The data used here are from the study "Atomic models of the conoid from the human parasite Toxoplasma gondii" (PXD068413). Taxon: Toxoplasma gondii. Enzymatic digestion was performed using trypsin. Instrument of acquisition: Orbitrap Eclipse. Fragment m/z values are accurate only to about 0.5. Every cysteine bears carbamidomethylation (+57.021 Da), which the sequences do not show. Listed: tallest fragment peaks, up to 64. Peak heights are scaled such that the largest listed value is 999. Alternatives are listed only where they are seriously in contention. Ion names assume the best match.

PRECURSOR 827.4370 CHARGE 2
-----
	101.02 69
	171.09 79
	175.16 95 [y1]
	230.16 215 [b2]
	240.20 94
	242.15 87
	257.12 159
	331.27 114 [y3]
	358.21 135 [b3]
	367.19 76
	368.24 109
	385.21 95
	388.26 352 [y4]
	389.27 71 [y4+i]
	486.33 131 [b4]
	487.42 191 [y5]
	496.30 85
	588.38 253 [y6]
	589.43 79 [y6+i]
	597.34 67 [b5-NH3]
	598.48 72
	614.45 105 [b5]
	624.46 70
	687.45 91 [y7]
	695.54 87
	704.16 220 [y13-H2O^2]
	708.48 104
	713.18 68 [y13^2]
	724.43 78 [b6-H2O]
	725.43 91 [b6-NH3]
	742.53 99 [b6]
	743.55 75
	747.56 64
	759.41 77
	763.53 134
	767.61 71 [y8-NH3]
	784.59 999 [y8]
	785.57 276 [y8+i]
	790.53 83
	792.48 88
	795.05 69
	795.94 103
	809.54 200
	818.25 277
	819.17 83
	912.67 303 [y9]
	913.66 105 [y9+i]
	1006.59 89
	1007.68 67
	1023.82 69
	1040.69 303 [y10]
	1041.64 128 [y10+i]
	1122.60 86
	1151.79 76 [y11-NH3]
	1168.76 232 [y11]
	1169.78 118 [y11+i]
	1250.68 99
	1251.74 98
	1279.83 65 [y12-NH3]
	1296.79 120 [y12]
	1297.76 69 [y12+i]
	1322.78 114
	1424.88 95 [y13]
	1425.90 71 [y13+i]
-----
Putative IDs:
1. TQQQQQQPVTVGGVR, probability 99%
Mods: none
Molecular formula: C68H116N24O24
Calculated mass: 1652.8594 Da
Precursor mass error: +0.0 ppm
Intensity explained: 64%
Backbone bonds with an ion: 12 of 14
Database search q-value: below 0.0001
Taxon: Toxoplasma gondii